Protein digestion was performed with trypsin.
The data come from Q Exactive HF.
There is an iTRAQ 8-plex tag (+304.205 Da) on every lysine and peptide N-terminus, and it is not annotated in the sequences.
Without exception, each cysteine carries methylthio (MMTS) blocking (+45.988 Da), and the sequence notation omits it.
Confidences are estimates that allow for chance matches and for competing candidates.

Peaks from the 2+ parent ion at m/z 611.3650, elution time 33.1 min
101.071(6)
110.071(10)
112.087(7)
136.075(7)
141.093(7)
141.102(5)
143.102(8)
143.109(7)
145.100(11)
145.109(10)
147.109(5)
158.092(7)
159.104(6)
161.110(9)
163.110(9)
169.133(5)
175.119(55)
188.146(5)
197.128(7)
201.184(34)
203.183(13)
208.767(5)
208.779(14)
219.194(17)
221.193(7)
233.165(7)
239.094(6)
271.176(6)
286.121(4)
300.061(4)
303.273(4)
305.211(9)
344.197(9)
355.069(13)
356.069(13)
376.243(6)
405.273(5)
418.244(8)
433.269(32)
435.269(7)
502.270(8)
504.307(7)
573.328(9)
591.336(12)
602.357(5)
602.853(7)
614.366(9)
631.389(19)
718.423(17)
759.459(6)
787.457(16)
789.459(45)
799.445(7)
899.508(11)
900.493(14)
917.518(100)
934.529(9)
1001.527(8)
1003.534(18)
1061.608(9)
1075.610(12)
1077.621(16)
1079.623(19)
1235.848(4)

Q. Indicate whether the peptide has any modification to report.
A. Modifications to report: none.

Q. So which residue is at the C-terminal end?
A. Arginine, symbol R.

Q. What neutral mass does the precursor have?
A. 1220.715 Da, where the mass equals 2 times (m/z − 1.00728).

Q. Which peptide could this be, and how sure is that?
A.
1. QASPVFIR	confident

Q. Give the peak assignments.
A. Imm-Q at 101.071, Imm-R-NH3 at 112.087, y1-NH3+ at 158.092, internal-PV-CO at 169.133, y1+ at 175.119, internal-PV at 197.128, y2-NH3+ at 271.176, cleaved tag at 305.211, internal-PVF at 344.197, a1+ at 405.273, y3-NH3+ at 418.244, b1+ at 433.269, y3+ at 435.269, b2+ at 504.307, b3-H2O+ at 573.328, b3+ at 591.336, precursor-H2O++ at 602.357, precursor-NH3++ at 602.853, y5-NH3+ at 614.366, y5+ at 631.389, y6+ at 718.423, a5+ at 759.459, b5+ at 787.457, y7+ at 789.459, b6+ at 934.529

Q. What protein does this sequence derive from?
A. Thioredoxin domain-containing protein (LOC123097659, A0A3B6JIP4), residues 390 to 397 (not unique: other genes encoding it, 4).

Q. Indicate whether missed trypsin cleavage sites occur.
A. Missed sites: 0.

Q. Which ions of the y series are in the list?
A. y1, y3, y5, y6 and y7.